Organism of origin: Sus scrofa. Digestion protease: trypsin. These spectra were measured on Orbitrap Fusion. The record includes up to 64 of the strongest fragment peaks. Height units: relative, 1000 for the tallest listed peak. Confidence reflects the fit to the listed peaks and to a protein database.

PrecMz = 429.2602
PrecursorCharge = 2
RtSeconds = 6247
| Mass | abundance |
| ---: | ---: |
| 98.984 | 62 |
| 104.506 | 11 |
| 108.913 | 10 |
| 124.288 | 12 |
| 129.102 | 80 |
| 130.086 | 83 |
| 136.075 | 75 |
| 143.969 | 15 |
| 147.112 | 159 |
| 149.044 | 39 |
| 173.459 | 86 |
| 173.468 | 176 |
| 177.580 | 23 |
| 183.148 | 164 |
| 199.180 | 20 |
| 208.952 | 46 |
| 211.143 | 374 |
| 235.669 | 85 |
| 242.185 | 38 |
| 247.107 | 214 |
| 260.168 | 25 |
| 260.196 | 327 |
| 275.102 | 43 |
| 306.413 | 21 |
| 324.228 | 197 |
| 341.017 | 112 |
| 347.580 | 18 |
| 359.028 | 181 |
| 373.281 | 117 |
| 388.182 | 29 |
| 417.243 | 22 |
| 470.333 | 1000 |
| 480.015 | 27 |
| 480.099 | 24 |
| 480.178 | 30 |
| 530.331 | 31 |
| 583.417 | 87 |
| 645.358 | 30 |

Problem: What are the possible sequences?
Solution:
  [-17.0265]-QYLPLIK	99%

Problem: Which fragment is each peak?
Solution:
ion	m/z
y(1)	147.112
y(2)	260.196
y(3)	373.281
y(4)	470.333
y(4)^2	235.669
y(5)	583.417
b(2)	275.102
b(3)	388.182
y(1)-H2O	129.102
y(1)-NH3	130.086
y(2)-H2O	242.185
a(2)	247.107
internal LP-CO	183.148
internal LP	211.143
internal LPL	324.228
immonium Y	136.075

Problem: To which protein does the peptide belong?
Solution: Fibrinogen alpha chain (A0A8D1JIP8), residues 220 to 226 (shared; other genes: 16).

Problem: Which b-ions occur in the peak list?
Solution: b2 and b3.

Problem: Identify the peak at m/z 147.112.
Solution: For m/z 147.112, the assignment is y(1): the last residue (K), charge 1+.

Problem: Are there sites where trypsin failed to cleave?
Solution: It has none.